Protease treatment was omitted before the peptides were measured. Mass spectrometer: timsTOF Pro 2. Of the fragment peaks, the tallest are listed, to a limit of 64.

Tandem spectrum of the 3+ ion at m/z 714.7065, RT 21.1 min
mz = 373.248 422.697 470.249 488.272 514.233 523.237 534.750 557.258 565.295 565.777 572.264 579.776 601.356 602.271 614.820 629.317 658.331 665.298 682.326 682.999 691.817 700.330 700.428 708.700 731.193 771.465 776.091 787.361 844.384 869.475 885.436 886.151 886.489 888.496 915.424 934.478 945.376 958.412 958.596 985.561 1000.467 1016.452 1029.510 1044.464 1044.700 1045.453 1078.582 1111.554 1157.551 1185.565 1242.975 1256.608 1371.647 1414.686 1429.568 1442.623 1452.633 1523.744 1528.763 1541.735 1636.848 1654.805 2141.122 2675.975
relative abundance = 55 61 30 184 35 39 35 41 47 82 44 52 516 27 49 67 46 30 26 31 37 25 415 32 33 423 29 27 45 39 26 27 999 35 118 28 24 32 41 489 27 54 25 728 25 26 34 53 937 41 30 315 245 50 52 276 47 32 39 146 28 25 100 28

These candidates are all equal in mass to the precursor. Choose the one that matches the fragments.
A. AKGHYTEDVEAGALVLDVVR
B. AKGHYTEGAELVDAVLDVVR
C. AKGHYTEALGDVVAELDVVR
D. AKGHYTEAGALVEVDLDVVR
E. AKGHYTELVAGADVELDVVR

Answer: B, AKGHYTEGAELVDAVLDVVR. The b and y ion matches total 11 for A, 19 for B, 9 for C, 9 for D and 8 for E.

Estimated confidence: 99%
Annotated peaks:
| m/z | ion |
|---|---|
| 373.248 | y3 |
| 488.272 | y4 |
| 601.356 | y5 |
| 700.428 | y6 |
| 771.465 | y7 |
| 886.489 | y8 |
| 985.561 | y9 |
| 629.317 | y17(3+) |
| 658.331 | b6 |
| 787.361 | b7 |
| 844.384 | b8 |
| 422.697 | b8(2+) |
| 915.424 | b9 |
| 1044.464 | b10 |
| 1157.551 | b11 |
| 1256.608 | b12 |
| 1371.647 | b13 |
| 1541.735 | b15 |
| 1654.805 | b16 |
| 885.436 | b17(2+) |
| 869.475 | y8-NH3 |
| 934.478 | y17-H2O(2+) |
| 514.233 | b10-NH3(2+) |
| 1523.744 | b15-H2O |
| 1636.848 | b16-H2O |
| 708.700 | precursor-H2O(3+) |
| 1045.453 | b10 isotope |